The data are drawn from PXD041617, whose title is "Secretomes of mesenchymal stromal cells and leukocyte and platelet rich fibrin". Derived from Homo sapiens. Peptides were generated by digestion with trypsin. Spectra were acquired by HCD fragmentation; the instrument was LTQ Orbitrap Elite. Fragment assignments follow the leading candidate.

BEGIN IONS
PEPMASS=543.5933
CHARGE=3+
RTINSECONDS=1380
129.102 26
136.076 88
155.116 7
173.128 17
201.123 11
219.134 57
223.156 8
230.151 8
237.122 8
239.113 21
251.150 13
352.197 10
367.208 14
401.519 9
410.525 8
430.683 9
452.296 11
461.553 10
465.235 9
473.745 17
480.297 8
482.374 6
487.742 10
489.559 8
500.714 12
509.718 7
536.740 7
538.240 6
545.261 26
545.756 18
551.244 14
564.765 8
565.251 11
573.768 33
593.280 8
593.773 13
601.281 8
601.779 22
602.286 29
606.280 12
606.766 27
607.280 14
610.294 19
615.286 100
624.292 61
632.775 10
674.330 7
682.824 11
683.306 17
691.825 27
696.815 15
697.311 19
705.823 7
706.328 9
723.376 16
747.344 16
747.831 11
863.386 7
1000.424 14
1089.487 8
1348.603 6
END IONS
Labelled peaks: 136.08 = imm. Y, 201.12 = y2-H2O, 219.13 = y2, 223.16 = internal HI-CO, 230.15 = b2, 239.11 = internal TH, 251.15 = internal HI, 352.20 = internal THI, 367.21 = b3, 452.30 = a4, 465.24 = y4-H2O, 480.30 = b4, 487.74 = b8^2, 536.74 = b9-NH3^2, 545.26 = b9^2, 564.77 = b10-H2O^2, 565.25 = b10-NH3^2, 573.77 = b10^2, 615.29 = b11-H2O^2, 624.29 = b11^2, 696.82 = b12-H2O^2, 697.31 = b12-NH3^2, 705.82 = b12^2, 706.33 = b12^2 isotope, 723.38 = b6, 747.34 = b13-H2O^2, 747.83 = b13-NH3^2, 1089.49 = b9
Proposed sequence: KTHIQDNHDGTYTV (99%)
Calculated mass: 1627.7590 Da
Precursor error: -0.6 ppm
Bonds covered: 9 of 13
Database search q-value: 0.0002
Protein: Filamin-A (FLNA, P21333)
Position in protein: 1593-1606
Taxon: Homo sapiens
Neutral mass: 1627.758 Da
Order not shown by the fragments: K1-T2, Q5-D6, N7-H8, T13-V14